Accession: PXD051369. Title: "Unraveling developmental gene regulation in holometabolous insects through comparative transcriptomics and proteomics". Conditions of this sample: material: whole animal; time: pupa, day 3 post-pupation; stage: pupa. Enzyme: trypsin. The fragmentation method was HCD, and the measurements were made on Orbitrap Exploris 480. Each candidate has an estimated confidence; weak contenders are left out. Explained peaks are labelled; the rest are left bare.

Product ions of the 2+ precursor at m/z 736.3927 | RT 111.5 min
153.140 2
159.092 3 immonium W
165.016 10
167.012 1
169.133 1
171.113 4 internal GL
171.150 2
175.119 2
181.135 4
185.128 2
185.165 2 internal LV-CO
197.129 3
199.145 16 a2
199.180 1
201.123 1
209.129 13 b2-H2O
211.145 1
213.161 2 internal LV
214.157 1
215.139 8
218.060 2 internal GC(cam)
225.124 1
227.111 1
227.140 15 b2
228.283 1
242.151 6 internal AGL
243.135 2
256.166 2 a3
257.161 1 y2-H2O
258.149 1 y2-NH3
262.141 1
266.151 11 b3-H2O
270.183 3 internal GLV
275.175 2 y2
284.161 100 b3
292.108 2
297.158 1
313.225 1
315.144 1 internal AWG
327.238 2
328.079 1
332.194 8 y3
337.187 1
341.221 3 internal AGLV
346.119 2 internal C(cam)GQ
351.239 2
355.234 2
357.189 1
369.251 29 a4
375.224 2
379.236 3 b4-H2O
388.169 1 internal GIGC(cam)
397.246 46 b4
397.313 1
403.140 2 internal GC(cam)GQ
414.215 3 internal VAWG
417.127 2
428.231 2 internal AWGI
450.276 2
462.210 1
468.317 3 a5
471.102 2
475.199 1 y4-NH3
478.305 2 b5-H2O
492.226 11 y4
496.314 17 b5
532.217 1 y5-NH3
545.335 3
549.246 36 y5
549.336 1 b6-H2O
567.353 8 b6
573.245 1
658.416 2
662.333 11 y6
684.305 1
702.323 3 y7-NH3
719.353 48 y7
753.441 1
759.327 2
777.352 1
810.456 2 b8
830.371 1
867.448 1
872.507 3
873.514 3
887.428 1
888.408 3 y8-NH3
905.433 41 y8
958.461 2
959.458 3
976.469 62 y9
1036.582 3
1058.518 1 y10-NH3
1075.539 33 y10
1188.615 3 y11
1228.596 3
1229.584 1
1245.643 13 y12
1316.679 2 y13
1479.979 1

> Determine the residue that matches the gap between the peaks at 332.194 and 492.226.
Delta = 160.032; match: cysteine (C) with carbamidomethylation (residue mass 160.031).

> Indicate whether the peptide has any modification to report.
Yes. Modification list: acetylation on the N-terminus and carbamidomethylation on C11.

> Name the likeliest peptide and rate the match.
1. (ac)-LAGLVAWGIGC(cam)GQK (85%)

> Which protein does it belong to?
Phenoloxidase-activating factor 2 (733001, Q1HPQ5), residues 354 to 367.

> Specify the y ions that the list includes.
y2, y3, y4, y5, y6, y7, y8, y9, y10, y11, y12 and y13.

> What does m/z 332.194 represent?
The m/z 332.194 peak is y3, meaning the last 3 residues (GQK), charge 1+.

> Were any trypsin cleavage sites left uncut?
The peptide contains none.